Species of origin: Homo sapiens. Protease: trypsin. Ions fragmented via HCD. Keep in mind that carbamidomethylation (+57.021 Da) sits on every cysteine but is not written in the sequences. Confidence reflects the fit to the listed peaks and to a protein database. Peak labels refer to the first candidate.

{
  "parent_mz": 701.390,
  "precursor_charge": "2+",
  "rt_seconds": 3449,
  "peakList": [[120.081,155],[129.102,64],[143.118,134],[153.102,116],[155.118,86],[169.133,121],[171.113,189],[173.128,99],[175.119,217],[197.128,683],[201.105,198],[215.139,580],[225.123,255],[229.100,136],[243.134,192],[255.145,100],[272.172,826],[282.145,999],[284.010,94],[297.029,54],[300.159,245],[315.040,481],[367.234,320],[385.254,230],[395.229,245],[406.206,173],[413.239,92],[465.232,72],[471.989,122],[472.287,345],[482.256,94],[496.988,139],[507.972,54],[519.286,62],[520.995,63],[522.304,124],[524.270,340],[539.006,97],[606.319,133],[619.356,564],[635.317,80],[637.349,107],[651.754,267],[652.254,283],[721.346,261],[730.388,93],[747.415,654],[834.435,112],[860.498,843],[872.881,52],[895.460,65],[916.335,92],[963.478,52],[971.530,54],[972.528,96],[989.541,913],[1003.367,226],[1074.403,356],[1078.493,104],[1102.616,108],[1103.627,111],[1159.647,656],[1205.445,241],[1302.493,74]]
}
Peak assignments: y1 at 175.119; y2 at 272.172; y3 at 385.254; y4 at 472.287; y5 at 619.356; y6 at 747.415; y7 at 860.498; y8 at 989.541; y9 at 1102.616; y10 at 1159.647; b2 at 243.134; b3 at 300.159; b4 at 413.239; y2-NH3 at 255.145; y6-NH3 at 730.388; y8-H2O at 971.530; b2-H2O at 225.123; b3-H2O at 282.145; b4-H2O at 395.229; b5-H2O at 524.270; b6-H2O at 637.349; a2 at 215.139; IG-CO internal at 143.118; IG internal at 171.113; immonium F at 120.081; y9 iso1 at 1103.627
Peptide: [Acetyl]-SIGLELQFSIPR
Chance of being right: 99%
Mods: acetylation on the N-terminus
Elemental formula: C64H104N16O19
Share of listed intensity explained: 61%
From protein: CUB domain-containing protein 1 (CDCP1, Q9H5V8)
Residues: 134-145
Protein's organism: Homo sapiens
Neutral mass: 1400.765 Da